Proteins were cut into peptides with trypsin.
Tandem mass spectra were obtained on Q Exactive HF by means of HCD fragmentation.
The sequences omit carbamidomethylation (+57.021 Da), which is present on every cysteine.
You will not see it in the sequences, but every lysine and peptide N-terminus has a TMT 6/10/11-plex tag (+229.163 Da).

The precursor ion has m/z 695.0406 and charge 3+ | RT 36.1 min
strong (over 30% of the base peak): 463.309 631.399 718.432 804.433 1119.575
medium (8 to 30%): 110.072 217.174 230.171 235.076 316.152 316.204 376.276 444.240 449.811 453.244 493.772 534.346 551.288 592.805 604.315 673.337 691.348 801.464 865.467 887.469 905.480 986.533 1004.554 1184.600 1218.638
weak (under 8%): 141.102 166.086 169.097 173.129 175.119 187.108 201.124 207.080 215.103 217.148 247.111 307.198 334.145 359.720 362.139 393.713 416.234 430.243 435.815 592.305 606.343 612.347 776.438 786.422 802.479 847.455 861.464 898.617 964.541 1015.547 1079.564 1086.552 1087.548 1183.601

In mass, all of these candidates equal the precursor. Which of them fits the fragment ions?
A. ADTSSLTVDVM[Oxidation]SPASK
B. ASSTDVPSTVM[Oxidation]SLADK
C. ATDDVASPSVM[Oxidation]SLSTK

Candidate A, ADTSSLTVDVM[Oxidation]SPASK.

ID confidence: 0.99
Peak assignments: 141.102 -> PA-CO internal | 169.097 -> PA internal | 173.129 -> SL-CO internal | 187.108 -> VD-CO internal | 201.124 -> SL internal | 207.080 -> M[Oxidation]S-CO internal | 215.103 -> VD internal | 230.171 -> cleaved tag | 235.076 -> M[Oxidation]S internal | 247.111 -> VM[Oxidation] internal | 307.198 -> y4-H2O 2+ | 316.152 -> TVD internal | 316.204 -> y4 2+ | 334.145 -> VM[Oxidation]S internal | 359.720 -> y5 2+ | 362.139 -> DVM[Oxidation] internal | 376.276 -> y1 | 416.234 -> b2 | 463.309 -> y2 | 534.346 -> y3 | 604.315 -> b4 | 631.399 -> y4 | 673.337 -> b5-H2O | 691.348 -> b5 | 718.432 -> y5 | 776.438 -> a6 | 786.422 -> b6-H2O | 801.464 -> y6-CH4SO | 804.433 -> b6 | 847.455 -> y6-H2O | 865.467 -> y6 | 887.469 -> b7-H2O | 905.480 -> b7 | 964.541 -> y7 | 986.533 -> b8-H2O | 1004.554 -> b8 | 1079.564 -> y8 | 1119.575 -> b9 | 1218.638 -> b10